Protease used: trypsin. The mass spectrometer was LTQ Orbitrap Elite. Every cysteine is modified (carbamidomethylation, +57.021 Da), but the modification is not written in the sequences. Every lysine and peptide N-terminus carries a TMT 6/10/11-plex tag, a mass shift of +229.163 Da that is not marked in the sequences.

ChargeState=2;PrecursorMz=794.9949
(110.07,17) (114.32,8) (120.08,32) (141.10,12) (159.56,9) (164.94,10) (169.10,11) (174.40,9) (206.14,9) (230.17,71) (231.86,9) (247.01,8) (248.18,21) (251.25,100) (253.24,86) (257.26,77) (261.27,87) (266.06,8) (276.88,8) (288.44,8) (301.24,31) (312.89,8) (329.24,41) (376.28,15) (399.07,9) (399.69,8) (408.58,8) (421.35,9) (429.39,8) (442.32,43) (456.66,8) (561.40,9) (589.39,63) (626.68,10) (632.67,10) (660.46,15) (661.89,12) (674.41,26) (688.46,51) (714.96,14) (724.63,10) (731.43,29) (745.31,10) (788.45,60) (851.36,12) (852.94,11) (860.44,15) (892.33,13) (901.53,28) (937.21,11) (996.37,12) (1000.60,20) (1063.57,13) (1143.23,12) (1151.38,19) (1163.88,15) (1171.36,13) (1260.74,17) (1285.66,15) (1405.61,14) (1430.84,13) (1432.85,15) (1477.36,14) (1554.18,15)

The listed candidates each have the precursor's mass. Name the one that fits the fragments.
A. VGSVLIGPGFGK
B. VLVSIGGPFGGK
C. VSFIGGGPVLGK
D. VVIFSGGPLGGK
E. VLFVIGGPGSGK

Result: E, VLFVIGGPGSGK. Matched b and y ions per candidate: 3 for A, 4 for B, 3 for C, 5 for D and 11 for E.

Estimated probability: 0.99
Matched peaks:
- immonium F, 120.08
- cleaved tag, 230.17
- a1, 301.24
- b1, 329.24
- y1, 376.28
- b2, 442.32
- a3, 561.40
- b3, 589.39
- a4, 660.46
- y5, 674.41
- b4, 688.46
- y6, 731.43
- y7, 788.45
- y8, 901.53
- y9, 1000.60
- y11, 1260.74